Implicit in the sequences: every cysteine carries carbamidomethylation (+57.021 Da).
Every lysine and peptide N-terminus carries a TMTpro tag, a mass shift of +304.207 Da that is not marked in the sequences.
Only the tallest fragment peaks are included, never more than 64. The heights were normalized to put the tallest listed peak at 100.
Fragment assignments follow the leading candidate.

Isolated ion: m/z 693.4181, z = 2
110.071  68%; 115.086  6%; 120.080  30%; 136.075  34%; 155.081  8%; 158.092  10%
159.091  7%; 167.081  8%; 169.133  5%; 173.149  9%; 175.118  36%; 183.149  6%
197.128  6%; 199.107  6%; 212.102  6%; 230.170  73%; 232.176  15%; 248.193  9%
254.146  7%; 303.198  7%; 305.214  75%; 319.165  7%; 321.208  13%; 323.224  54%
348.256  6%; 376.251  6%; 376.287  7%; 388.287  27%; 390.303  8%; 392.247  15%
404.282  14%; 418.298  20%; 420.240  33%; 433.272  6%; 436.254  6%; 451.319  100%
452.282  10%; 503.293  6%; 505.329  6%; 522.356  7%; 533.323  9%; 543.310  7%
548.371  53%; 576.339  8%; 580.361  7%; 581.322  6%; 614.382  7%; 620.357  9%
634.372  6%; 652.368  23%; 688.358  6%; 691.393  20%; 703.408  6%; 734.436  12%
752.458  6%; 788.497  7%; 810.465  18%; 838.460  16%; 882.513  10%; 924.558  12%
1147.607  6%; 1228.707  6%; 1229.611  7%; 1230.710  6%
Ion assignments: 120.080 -> immonium F, 305.214 -> tag ion, 392.247 -> a1, 420.240 -> b1, 451.319 -> y1, 505.329 -> a2, 533.323 -> b2, 548.371 -> y2, 634.372 -> b3, 691.393 -> b4, 752.458 -> y4, 810.465 -> a5, 838.460 -> b5
Peptide call: DLTGFPK [confident, 98%]
Molecular formula: C52[13C]14H106N10[15N]4O17
Calculated monoisotopic mass: 1384.8211 Da
Precursor error: +0.4 ppm
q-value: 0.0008
Protein match: Alpha-2-macroglobulin-P (A2m, Q6GQT1)
Protein positions: 632-638
Protein's organism: Mus musculus
Neutral mass: 1384.822 Da
Stretches of unproven order: none

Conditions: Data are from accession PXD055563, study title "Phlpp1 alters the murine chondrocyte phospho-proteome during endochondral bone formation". The sample was taken from Mus musculus. Enzyme used for proteolysis: trypsin. Acquisition instrument: Orbitrap Fusion Lumos.